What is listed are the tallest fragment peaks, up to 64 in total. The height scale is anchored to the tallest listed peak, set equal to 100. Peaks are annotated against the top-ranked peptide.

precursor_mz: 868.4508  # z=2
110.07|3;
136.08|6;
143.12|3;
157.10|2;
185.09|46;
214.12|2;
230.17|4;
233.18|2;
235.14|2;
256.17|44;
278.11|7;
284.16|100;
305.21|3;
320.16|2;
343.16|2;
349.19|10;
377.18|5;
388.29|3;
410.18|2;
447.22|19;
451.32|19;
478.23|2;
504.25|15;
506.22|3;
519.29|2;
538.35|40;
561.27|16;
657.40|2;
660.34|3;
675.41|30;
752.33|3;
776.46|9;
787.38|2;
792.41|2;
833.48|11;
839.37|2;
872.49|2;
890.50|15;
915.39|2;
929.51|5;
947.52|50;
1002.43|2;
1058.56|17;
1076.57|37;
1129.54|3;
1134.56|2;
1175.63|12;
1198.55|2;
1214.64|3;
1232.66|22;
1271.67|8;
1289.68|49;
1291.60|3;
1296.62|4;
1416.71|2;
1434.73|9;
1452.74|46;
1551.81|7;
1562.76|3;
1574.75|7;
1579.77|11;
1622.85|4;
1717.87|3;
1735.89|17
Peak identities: [(451.32, "y1 +K[TMTpro]"), (538.35, "y2 +S"), (675.41, "y3 +H"), (776.46, "y4 +T"), (833.48, "y5 +G"), (890.50, "y6 +G"), (947.52, "y7 +G"), (1076.57, "y8 +E"), (1175.63, "y9 +V"), (1232.66, "y10 +G"), (1289.68, "y11 +G"), (1452.74, "y12 +Y"), (1551.81, "y13 +V"), (1622.85, "y14 +A"), (185.09, "b2 +[Acetyl]-AA"), (284.16, "b3 +V"), (447.22, "b4 +Y"), (504.25, "b5 +G"), (561.27, "b6 +G"), (660.34, "b7 +V"), (1198.55, "b13"), (657.40, "y3-H2O"), (872.49, "y6-H2O"), (929.51, "y7-H2O"), (1058.56, "y8-H2O"), (1214.64, "y10-H2O"), (1271.67, "y11-H2O"), (1434.73, "y12-H2O"), (157.10, "a2"), (256.17, "a3"), (1735.89, "precursor"), (214.12, "int GGV"), (278.11, "int YGG"), (320.16, "int VYG"), (343.16, "int GGVE"), (377.18, "int VYGG"), (110.07, "imm. H"), (136.08, "imm. Y"), (305.21, "tag ion")]
Best hit: [Acetyl]-AAVYGGVEGGGTHSK[TMTpro]
Estimated probability: 99%
Other contenders: n/a
Elemental formula: C69[13C]7H119N19[15N]2O25
Monoisotopic mass: 1734.8862 Da
Precursor error: +0.5 ppm
Share of listed intensity explained: 89%
Cleavages seen: 14 of 14
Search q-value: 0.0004
Source protein: N-acetyl-D-glucosamine kinase (NAGK, A0A9F2QUN1)
Location: 2-16
Taxon: Python bivittatus
Measured neutral mass: 1734.887 Da
Residues the ladder does not order: none

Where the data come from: Source organism: Python bivittatus. Recorded for this sample: material: heart ventricle tissue; mixed: pooled feeding timepoints (TMT multiplex). Proteolytic enzyme: trypsin. Instrument for these spectra: Q Exactive HF-X. Multiply charged fragments may be listed at their singly charged m/z, since the data were charge-deconvoluted.